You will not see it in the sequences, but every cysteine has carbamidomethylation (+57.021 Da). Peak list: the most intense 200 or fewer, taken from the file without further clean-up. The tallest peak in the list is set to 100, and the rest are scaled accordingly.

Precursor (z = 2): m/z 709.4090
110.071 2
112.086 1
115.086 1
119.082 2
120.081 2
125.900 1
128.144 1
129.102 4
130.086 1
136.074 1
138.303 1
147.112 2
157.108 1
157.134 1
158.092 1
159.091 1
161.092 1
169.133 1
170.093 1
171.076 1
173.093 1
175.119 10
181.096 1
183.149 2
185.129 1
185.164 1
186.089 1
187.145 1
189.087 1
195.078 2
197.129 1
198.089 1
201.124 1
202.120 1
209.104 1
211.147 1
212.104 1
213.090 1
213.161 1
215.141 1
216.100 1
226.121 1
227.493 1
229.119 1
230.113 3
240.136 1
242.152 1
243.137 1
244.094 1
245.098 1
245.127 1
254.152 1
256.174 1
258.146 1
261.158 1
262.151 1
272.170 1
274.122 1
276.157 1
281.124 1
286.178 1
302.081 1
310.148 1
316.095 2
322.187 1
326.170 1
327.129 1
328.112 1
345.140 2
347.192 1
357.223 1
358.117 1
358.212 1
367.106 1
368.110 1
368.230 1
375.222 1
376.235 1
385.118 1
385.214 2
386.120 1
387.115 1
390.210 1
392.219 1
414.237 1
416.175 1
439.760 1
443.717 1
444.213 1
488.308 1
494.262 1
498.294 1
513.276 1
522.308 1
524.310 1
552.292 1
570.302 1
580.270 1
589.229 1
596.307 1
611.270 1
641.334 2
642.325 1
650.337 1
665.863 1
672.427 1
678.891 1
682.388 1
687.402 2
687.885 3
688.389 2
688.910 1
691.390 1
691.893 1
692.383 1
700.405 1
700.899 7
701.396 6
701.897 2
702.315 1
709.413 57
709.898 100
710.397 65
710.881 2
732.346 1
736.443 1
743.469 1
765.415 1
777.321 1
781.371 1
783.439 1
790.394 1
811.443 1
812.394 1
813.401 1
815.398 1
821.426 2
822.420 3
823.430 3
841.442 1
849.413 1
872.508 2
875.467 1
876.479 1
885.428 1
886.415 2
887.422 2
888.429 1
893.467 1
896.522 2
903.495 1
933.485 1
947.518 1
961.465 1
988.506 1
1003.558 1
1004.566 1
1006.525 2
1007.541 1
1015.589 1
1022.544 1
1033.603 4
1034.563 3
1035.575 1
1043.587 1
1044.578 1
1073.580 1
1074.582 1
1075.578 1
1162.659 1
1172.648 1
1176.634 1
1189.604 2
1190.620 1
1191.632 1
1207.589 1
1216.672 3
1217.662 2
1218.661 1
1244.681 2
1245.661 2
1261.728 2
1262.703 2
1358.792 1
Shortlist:
- RVEPTVTIFLSR - near certain, 99%
Formula: C64H108N18O18; Monoisotopic mass: 1416.8089 Da; Bond coverage: 9 of 11; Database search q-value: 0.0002; Taxon: Bos taurus; Observed mass: 1416.803 Da; Residues the ladder does not order: P4-V6
Labelled peaks: 112.086: imm(R-NH3); 120.081: imm(F); 157.108: y1-H2O; 158.092: y1-NH3; 175.119: y1; 245.127: y2-NH3; 256.174: b2; 262.151: y2; 326.170: VEP internal; 357.223: a3; 358.212: y3-NH3; 385.214: b3; 392.219: b7(2+); 439.760: b8-H2O(2+); 522.308: y4; 682.388: b6; 700.405: precursor-H2O(2+); 700.899: precursor-NH3(2+); 701.396: precursor-NH3(2+)+i; 701.897: precursor-NH3(2+)+2i; 709.413: precursor(2+); 736.443: y6; 765.415: b7-H2O; 783.439: b7; 896.522: b8; 1015.589: y9-H2O; 1033.603: y9; 1043.587: b9; 1162.659: y10; 1244.681: y11-NH3; 1261.728: y11

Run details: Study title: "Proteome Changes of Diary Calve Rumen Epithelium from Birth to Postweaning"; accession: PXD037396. Sample species: Bos taurus. The proteins underwent trypsin digestion. For these measurements the instrument was Q Exactive HF and fragmentation was done by HCD.